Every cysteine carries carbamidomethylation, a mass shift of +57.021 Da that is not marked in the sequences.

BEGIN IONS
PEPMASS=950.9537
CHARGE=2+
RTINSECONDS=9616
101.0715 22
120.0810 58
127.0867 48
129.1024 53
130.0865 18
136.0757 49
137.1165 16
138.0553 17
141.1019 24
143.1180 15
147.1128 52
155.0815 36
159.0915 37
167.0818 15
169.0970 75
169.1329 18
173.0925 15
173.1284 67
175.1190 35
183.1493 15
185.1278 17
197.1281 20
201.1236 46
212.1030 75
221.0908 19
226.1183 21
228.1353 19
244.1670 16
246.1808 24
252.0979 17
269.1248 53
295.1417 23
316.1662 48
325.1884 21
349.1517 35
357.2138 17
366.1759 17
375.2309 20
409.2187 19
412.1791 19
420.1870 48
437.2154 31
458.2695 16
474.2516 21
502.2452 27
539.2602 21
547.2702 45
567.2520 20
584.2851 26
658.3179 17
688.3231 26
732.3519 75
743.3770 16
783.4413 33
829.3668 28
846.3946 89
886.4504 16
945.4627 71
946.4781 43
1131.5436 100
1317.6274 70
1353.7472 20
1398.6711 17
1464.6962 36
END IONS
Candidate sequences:
* GPNPAFWWVNGQGDEVK	firm
PTMs: none | Calculated monoisotopic mass: 1899.8904 Da | Precursor error: +1.3 ppm | Cleavages seen: 12 of 16 | Taxon: Homo sapiens | Measured neutral mass: 1899.893 Da | Order not shown by the fragments: G1-P2, G11-Q12, G13-E15
Assignments:
101.0715 imm. Q
120.0810 imm. F
127.0867 a2+
129.1024 y1-H2O+
130.0865 y1-NH3+
141.1019 int PA-CO
147.1128 y1+
155.0815 b2+
159.0915 imm. W
169.0970 int PA
212.1030 int PN
246.1808 y2+
252.0979 b3-NH3+
269.1248 b3+
316.1662 int PAF
349.1517 b4-NH3+
357.2138 y3-H2O+
366.1759 b4+
409.2187 a5+
420.1870 b5-NH3+
437.2154 b5+
502.2452 int PAFW
547.2702 y5+
567.2520 b6-NH3+
584.2851 b6+
688.3231 int PAFWW
732.3519 y7+
829.3668 y8-NH3+
846.3946 y8+
945.4627 y9+
1131.5436 y10+
1317.6274 y11+
1464.6962 y12+

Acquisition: Material from Homo sapiens was analysed. Experimental condition: material: breast tumour tissue (FFPE) spiked with super-SILAC mix. The digestion used trypsin. The fragmentation method was HCD.